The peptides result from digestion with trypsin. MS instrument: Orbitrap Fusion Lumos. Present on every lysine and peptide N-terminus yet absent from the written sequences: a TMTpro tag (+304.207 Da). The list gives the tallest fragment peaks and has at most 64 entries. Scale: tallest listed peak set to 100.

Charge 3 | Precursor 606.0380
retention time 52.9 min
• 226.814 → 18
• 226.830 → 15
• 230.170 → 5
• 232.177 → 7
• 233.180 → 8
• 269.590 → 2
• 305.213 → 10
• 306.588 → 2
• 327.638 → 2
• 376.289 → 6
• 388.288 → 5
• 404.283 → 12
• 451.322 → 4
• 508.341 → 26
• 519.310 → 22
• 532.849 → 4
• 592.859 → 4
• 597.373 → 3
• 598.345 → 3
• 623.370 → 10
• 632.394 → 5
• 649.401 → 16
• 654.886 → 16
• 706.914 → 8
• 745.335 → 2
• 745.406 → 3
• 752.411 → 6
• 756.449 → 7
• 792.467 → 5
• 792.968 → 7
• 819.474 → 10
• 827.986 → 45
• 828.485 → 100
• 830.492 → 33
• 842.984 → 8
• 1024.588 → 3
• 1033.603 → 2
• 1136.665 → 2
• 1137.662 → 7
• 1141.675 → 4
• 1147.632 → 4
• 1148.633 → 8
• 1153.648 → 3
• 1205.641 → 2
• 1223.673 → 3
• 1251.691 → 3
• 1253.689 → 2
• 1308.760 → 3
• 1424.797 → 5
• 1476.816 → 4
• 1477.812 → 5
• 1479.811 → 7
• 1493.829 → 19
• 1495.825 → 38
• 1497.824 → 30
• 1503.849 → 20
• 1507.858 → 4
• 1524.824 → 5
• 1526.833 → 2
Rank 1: VDLKEDGK - very high, 99%
PTMs: only the fixed ones
Elemental formula: C62[13C]21H141N13[15N]6O24
Precursor error: -0.1 ppm
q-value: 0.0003
Observed mass: 1815.092 Da
Order not shown by the fragments: none
Identified fragments:
508.341 y2+
519.310 b2+
649.401 y6++
654.886 b6++
404.283 b1+
305.213 cleaved tag
623.370 y3+
706.914 y7++
752.411 y4+
376.289 a1+
632.394 b3+
592.859 y5++
451.322 y1+
532.849 b4++
597.373 b5++
1308.760 b6+